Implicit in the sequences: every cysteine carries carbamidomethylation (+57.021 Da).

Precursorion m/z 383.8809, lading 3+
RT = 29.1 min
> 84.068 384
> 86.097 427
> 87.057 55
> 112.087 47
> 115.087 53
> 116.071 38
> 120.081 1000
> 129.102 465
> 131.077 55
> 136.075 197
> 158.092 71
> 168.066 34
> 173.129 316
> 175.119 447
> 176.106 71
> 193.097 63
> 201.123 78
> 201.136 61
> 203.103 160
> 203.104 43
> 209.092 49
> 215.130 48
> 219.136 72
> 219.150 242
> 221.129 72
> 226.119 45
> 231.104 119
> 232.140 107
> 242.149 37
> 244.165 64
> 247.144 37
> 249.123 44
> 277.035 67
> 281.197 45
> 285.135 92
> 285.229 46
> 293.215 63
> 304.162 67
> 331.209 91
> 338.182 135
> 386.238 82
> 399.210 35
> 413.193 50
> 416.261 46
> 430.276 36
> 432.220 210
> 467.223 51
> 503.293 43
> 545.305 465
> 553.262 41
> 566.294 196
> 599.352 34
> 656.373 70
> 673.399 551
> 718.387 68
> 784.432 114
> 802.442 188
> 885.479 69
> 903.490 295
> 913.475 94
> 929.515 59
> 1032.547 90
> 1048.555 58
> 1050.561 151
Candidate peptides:
1. VFTEKLQER	near certain, 99%
Mods: none
Molecular formula: C51H84N14O16
Calculated monoisotopic mass: 1148.6190 Da
Error: +1.6 ppm
Share of listed intensity explained: 54%
Protein: Uncharacterized protein (LOC112281867, A0A2K1KPS5)
Protein positions: 82-90
Measured neutral mass: 1148.621 Da
Stretches of unproven order: none
Fragment assignments:
175.12,y1
304.16,y2
432.22,y3
545.31,y4
673.40,y5
802.44,y6
903.49,y7
1050.56,y8
247.14,b2
158.09,y1-NH3
656.37,y5-NH3
784.43,y6-H2O
885.48,y7-H2O
1032.55,y8-H2O
219.15,a2
221.13,int. FT-CO
242.15,int. LQ
249.12,int. FT
86.10,L/I immonium
112.09,R-NH3 immonium
120.08,F immonium

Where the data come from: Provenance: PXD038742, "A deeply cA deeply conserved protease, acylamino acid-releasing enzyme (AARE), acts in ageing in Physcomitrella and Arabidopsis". The peptides come from proteins digested with trypsin. The data come from Q Exactive.